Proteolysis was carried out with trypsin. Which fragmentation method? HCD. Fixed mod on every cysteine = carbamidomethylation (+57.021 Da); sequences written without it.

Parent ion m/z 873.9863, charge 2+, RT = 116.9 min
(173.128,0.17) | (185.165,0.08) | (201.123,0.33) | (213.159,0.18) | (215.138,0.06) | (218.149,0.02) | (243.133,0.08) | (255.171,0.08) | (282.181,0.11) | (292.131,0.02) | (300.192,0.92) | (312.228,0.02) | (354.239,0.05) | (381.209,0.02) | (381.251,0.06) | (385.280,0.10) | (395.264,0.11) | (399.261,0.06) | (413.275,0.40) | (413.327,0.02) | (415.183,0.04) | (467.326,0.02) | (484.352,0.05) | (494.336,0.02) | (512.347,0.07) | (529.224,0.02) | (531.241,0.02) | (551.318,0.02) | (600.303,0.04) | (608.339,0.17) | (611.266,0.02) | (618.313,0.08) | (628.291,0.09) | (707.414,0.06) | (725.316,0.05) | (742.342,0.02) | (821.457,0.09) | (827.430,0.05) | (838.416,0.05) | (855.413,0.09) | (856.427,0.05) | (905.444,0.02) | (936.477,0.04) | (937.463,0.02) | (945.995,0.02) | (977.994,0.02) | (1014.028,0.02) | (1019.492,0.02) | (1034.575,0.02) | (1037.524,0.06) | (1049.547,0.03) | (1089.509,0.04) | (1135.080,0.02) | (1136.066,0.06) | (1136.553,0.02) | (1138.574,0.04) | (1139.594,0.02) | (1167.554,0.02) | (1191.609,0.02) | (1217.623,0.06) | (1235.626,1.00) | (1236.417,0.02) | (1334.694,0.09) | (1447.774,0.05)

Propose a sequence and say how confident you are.
SIVLVPTTDNVGGIYAK - 99%

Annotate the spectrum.
173.128: a2+, 185.165: internal IV-CO, 201.123: b2+, 213.159: internal IV, 218.149: y2+, 282.181: b3-H2O+, 300.192: b3+, 312.228: internal VLV, 381.209: y3+, 385.280: a4+, 395.264: b4-H2O+, 413.275: b4+, 415.183: internal PTTD, 484.352: a5+, 494.336: b5-H2O+, 512.347: b5+, 529.224: internal PTTDN, 551.318: y5+, 608.339: y6+, 618.313: y12++, 628.291: internal PTTDNV, 707.414: y7+, 821.457: y8+, 936.477: y9+, 1037.524: y10+, 1138.574: y11+, 1217.623: y12-H2O+, 1235.626: y12+, 1334.694: y13+, 1447.774: y14+

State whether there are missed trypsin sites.
Count: 0.